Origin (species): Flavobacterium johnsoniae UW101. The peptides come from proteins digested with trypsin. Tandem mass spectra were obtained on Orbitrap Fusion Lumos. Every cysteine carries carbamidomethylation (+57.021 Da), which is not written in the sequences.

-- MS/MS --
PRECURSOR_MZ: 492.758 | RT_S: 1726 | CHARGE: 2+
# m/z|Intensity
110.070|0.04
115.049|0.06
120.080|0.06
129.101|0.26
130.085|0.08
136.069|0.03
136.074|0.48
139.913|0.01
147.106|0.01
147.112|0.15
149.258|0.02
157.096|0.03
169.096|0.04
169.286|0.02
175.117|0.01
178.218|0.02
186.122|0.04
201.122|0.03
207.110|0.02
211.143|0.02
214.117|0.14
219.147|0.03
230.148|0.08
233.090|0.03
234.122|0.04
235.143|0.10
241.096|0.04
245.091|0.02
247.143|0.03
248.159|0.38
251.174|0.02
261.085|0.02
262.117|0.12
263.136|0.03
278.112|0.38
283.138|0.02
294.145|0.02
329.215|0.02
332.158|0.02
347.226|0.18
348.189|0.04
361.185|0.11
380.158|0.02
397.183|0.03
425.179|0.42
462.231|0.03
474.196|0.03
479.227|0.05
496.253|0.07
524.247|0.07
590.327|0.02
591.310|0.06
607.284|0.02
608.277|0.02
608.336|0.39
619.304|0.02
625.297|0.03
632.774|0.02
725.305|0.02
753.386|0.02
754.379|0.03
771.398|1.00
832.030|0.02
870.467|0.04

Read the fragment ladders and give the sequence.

The precursor at m/z 492.758, charge 2+, has a neutral mass of 983.501 Da.

y ladder, read from the C-terminal end, beginning with water plus a proton (19.018):
y1 147.112: +128.094 = K
y2 248.159: +101.047 = T
y3 347.226: +99.067 = V
y5 608.336: +261.110 = tentatively F + N, order unknown
y6 771.398: +163.062 = Y
y7 870.467: +99.069 = V
Between the last y ion and the whole peptide (MH+): 114.04 = maybe N, or G + G

Reading the b ions from the N-terminus, with a proton (1.007) as the start:
b? 115.049: +114.042 = maybe N, or G + G
b? 214.117: +99.068 = V

Sequence with mass gaps: <114.042>VY<261.110>VTK.

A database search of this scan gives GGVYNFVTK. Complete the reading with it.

114.042 Da is GG, whose residues add up to 114.043.
261.110 Da is NF, whose residues add up to 261.111.
Its calculated mass is 983.508 Da, and the precursor gives 983.501.

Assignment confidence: confident
Annotated peaks:
mz,ion
115.049,b2
120.080,immonium F
129.101,y1-18
130.085,y1-17
136.074,immonium Y
147.112,y1
157.096,int(GV)
186.122,a3
201.122,int(VT)
214.117,b3
219.147,int(FV-28)
230.148,y2-18
234.122,int(NF-28)
235.143,int(VY-28)
247.143,int(FV)
248.159,y2
262.117,int(NF)
263.136,int(VY)
278.112,int(YN)
329.215,y3-18
347.226,y3
348.189,int(FVT)
361.185,int(NFV)
425.179,int(YNF)
462.231,int(NFVT)
474.196,b5-17
524.247,int(VYNF)
590.327,y5-18
591.310,y5-17
608.336,y5
753.386,y6-18
754.379,y6-17
771.398,y6
870.467,y7